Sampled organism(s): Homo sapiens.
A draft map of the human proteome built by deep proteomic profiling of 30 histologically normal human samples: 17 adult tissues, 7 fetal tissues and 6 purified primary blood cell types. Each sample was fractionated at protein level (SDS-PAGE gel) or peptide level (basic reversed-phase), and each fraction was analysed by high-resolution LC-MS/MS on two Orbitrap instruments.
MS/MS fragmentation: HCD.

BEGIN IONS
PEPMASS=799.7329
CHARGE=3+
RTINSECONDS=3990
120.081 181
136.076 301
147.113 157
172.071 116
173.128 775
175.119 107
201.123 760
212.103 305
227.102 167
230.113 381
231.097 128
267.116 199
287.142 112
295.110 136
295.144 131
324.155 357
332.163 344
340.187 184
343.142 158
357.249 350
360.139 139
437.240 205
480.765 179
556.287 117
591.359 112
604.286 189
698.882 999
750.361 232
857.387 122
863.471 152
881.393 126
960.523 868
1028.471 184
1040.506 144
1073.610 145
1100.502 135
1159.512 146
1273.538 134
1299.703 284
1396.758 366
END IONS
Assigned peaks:
y13 2+	698.88
y9	960.52
a2	173.13
b2	201.12
y13	1396.76
internal-EPP	324.16
y3	357.25
b3	332.16
Imm-Y	136.08
y12	1299.70
internal-PPEL	437.24
internal-MY-CO	267.12
internal-PANSPH	604.29
internal-PEL	340.19
Imm-F	120.08
y9 2+	480.77
internal-EP	227.10
y1	147.11
y8	863.47
y10	1073.61
internal-TEE	360.14
internal-MY	295.11
internal-TE	231.10
y5	591.36
Potential peptides:
* SIMYFTEEPPELPANSPHPLK (0.99)
PTMs: none
Elemental formula: C110H165N25O33S
Error: +1.9 ppm
Cleavages seen: 10 of 20
Organism: Homo sapiens
Measured neutral mass: 2396.177 Da
Residues whose order the peaks leave open: S1-I2, Y4-E8, P10-E11, A14-S16, P17-H18, P19-L20